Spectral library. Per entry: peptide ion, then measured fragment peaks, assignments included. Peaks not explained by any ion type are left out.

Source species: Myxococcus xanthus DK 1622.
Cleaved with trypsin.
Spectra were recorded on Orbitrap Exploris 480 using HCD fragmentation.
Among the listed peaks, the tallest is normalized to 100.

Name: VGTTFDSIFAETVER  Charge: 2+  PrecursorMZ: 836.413
  258.144 <10> = b3
  341.186 <21> = b4-H2O
  504.279 <13> = y4
  633.317 <24> = y5
  704.355 <53> = y6
  827.401 <17> = p-H2O(2+)
  851.427 <100> = y7
  964.510 <31> = y8
  1051.543 <52> = y9
  1166.572 <85> = y10
  1313.636 <65> = y11
  1414.692 <24> = y12
ID confidence: 99%